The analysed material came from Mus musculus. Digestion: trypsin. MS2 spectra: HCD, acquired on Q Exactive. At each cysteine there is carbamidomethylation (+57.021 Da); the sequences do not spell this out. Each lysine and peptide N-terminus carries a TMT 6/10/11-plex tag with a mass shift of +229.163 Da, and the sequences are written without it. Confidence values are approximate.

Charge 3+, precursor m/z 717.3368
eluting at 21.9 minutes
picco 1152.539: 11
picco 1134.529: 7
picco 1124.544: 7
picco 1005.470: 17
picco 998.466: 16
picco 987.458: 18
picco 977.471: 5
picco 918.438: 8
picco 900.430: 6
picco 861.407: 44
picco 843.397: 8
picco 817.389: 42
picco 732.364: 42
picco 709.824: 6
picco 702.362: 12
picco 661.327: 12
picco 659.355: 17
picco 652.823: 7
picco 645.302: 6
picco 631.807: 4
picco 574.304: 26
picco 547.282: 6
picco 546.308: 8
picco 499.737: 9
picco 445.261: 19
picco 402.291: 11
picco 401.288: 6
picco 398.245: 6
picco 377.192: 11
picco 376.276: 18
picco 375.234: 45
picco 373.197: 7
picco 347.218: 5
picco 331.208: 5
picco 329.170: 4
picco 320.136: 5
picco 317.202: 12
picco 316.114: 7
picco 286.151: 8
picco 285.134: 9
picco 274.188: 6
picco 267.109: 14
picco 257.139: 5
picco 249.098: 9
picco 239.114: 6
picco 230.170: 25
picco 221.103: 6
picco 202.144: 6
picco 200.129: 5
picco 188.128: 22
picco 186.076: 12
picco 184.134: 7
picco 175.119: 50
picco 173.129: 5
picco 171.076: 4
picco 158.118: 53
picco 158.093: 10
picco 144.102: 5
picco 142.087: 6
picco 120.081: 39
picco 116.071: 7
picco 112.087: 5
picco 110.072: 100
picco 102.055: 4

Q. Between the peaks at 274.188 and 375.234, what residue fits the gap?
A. For a gap of 101.046, the match is threonine (T), with residue mass 101.048.

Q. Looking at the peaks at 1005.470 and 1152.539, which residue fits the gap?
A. Gap of 147.069 observed, consistent with residue mass 147.068 for phenylalanine (F).

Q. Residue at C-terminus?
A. R = arginine.

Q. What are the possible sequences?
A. {"SQEQDTSFHEANGDTVR": "99%"}

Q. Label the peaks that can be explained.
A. y1+ at 175.119 | y2+ at 274.188 | y3+ at 375.234 | y5+ at 547.282 | y6+ at 661.327 | y7+ at 732.364 | y8+ at 861.407 | y9+ at 998.466 | y9++ at 499.737 | b1+ at 317.202 | b2+ at 445.261 | b3+ at 574.304 | b4+ at 702.362 | b5+ at 817.389 | b6+ at 918.438 | b7+ at 1005.470 | b8+ at 1152.539 | b9++ at 645.302 | b10++ at 709.824 | y1-NH3+ at 158.093 | y8-H2O+ at 843.397 | b6-H2O+ at 900.430 | b7-H2O+ at 987.458 | b8-H2O+ at 1134.529 | a3+ at 546.308 | a7+ at 977.471 | a8+ at 1124.544 | HE-CO internal at 239.114 | HE-H2O internal at 249.098 | FH-CO internal at 257.139 | HE internal at 267.109 | FH internal at 285.134 | immonium E at 102.055 | immonium H at 110.072 | immonium R-NH3 at 112.087 | immonium F at 120.081 | whole tag at 230.170

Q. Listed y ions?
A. y1, y2, y3, y5, y6, y7, y8 and y9.

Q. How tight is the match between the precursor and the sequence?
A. The m/z calculates to 717.3364, so the error is +0.5 ppm.